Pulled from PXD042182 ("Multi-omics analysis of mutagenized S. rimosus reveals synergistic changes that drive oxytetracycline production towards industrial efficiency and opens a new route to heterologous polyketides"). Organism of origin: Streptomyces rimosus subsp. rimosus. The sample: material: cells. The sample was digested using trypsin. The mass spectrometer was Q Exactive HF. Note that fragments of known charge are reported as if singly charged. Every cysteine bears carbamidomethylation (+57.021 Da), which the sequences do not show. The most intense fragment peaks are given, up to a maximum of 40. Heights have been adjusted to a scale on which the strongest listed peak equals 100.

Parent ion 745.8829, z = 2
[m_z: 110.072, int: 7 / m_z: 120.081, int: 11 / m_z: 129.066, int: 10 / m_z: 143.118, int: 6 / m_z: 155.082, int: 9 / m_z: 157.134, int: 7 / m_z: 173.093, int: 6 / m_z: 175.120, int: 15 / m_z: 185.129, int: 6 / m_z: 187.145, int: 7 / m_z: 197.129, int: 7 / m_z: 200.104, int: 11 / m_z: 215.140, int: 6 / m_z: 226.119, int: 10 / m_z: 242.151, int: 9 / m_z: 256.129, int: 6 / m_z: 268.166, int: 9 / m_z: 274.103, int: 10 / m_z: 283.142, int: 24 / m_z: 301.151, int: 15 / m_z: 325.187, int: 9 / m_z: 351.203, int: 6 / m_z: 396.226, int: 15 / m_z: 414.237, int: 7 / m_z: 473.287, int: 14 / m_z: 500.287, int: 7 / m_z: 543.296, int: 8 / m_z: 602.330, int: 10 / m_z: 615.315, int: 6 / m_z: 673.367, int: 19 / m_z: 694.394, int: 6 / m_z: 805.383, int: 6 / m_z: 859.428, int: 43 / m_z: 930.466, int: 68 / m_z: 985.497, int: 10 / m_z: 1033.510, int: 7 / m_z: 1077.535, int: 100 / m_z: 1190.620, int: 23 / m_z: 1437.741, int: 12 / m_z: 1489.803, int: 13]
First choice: GAATLFADAAEAAGVR
Certainty: 99%
Other contenders: none
Mods: none
Error: -0.8 ppm
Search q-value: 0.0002
From protein: Sugar epimerase YhfK (yhfK, A0ABY3Z3Z5)
Residues: 91-106
Organism: Streptomyces rimosus
Residues whose order the peaks leave open: G1-A2, D8-A9, A12-V15
Annotated peaks: 175.120 y1 | 473.287 y5 | 602.330 y6 | 673.367 y7 | 859.428 y9 | 930.466 y10 | 1077.535 y11 | 1190.620 y12 | 129.066 b2 | 200.104 b3 | 301.151 b4 | 414.237 b5 | 283.142 b4-H2O | 396.226 b5-H2O | 543.296 b6-H2O | 155.082 int(AT-H2O) | 173.093 int(AT) | 187.145 int(TL-CO) | 197.129 int(TL-H2O) | 215.140 int(TL) | 120.081 immonium F